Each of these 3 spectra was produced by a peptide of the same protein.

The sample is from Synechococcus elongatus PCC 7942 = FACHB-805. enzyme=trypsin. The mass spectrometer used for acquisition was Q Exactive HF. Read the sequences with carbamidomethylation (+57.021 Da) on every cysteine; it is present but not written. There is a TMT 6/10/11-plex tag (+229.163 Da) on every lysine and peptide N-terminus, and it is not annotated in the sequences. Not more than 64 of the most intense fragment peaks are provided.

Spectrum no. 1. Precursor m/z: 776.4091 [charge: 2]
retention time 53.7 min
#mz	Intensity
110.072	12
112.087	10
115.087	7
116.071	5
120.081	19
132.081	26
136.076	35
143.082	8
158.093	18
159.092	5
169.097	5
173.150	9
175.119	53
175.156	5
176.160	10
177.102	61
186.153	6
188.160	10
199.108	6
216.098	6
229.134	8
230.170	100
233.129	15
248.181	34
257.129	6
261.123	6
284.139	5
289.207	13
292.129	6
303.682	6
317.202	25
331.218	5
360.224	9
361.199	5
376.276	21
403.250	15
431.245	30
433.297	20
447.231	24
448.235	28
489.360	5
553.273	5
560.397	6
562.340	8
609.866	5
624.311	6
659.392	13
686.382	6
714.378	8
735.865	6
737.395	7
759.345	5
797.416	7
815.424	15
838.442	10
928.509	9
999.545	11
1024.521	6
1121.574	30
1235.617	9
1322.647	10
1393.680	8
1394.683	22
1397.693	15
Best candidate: SNPWTLAYQSR
Confidence in the match: firm
Peak assignments:
imm. R-NH3 112.09
imm. Y 136.08
y1-NH3 158.09
imm. W 159.09
y1 175.12
tag ion 230.17
a1 289.21
b1 317.20
a2 403.25
b2 431.25
y4 553.27
y5 624.31
a4 686.38
b4 714.38
y6 737.40
b5-H2O 797.42
b5 815.42
y7 838.44
b6 928.51
b7 999.55
y8 1024.52
y9 1121.57
y10 1235.62

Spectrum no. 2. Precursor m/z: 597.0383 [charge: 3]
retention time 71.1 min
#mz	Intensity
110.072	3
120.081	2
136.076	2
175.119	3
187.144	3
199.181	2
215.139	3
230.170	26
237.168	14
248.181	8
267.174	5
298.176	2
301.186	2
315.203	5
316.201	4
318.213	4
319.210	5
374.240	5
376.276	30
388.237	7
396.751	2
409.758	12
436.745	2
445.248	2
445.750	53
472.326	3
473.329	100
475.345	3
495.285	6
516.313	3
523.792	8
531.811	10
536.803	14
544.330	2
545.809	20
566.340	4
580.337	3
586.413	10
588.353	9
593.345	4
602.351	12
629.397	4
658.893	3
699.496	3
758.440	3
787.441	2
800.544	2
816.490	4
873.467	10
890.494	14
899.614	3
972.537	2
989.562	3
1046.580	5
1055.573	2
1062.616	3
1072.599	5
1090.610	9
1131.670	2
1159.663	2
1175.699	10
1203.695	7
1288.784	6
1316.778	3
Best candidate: FRLEDVTLLPK
Confidence in the match: firm
Peak assignments:
imm. F 120.08
internal TL-CO 187.14
internal TL 215.14
tag ion 230.17
y2 2+ 237.17
b2 2+ 267.17
b3-NH3 2+ 315.20
y1 376.28
b4 2+ 388.24
b5-H2O 2+ 436.75
b5 2+ 445.75
y2 473.33
b6 2+ 495.29
b2-NH3 516.31
b7-H2O 2+ 536.80
b7 2+ 545.81
y3 586.41
b8-H2O 2+ 593.35
b8 2+ 602.35
b3-NH3 629.40
b9 2+ 658.89
y4 699.50
b4-NH3 758.44
y5 800.54
b5-NH3 873.47
b5 890.49
y6 899.61
b6-NH3 972.54
b6 989.56
a7 1062.62
b7-H2O 1072.60
b7 1090.61
a8 1175.70
b8 1203.70
a9 1288.78
b9 1316.78

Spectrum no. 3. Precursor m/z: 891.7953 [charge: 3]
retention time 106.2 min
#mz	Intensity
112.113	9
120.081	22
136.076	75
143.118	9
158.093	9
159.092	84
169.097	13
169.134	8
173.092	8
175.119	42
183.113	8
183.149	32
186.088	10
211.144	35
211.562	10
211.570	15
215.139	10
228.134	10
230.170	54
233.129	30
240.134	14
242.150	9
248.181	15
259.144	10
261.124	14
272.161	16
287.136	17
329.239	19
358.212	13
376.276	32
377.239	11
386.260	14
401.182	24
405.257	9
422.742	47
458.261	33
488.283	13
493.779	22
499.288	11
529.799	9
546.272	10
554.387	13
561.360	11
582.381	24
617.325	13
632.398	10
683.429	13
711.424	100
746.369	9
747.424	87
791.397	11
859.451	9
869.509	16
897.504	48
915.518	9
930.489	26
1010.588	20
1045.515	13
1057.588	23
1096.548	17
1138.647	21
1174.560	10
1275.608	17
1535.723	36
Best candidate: VGPVEWLQPYTEDALEELAER
Confidence in the match: firm
Peak assignments:
imm. Y 136.08
y1-NH3 158.09
imm. W 159.09
y1 175.12
tag ion 230.17
internal PY-CO 233.13
internal LQ 242.15
internal PY 261.12
y2-NH3 287.14
b1 329.24
b2 386.26
y4 488.28
a4 554.39
b4 582.38
y5 617.33
a5 683.43
b5 711.42
y6 746.37
y7 859.45
a6 869.51
b6 897.50
y8 930.49
b7 1010.59
y9 1045.52
b8 1138.65
y10 1174.56
y11 1275.61
y13 1535.72

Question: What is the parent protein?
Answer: Ferrochelatase (hemH, Q31S00).

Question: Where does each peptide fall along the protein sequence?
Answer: SNPWTLAYQSR (228-238), VGPVEWLQPYTEDALEELAER (239-259), FRLEDVTLLPK (327-337).

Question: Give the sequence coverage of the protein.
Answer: Covered: 43 of 387 residues = 11%.